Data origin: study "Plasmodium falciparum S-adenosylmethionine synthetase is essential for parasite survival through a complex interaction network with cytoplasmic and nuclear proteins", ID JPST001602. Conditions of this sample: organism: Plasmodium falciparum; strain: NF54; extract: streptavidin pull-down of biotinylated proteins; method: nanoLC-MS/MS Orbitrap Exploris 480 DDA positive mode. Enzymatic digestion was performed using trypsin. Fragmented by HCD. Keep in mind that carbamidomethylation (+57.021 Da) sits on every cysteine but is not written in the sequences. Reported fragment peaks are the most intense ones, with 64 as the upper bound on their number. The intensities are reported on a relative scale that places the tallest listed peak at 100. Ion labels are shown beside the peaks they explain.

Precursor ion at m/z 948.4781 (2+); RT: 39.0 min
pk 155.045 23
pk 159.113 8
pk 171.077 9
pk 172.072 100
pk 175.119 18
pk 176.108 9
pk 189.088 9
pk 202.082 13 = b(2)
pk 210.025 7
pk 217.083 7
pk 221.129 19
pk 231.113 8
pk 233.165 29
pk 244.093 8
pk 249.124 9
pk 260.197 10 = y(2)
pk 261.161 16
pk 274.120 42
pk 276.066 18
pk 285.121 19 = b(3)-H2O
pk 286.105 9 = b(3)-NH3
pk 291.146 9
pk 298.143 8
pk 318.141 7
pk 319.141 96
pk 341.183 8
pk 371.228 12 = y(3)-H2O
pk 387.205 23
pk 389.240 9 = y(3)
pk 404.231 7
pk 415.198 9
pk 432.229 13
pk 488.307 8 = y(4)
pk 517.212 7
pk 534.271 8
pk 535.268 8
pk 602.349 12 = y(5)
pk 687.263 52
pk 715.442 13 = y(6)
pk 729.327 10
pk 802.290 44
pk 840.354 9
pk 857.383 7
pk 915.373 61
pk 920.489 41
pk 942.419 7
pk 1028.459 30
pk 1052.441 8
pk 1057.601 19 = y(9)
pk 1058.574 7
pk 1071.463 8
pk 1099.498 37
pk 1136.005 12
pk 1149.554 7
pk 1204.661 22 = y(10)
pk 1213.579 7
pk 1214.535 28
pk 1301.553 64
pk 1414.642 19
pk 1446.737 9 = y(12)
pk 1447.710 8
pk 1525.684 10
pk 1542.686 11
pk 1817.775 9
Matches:
* NSTFNQFNDILNVELK 0.90
PTMs: none
Bonds covered: 9 of 15
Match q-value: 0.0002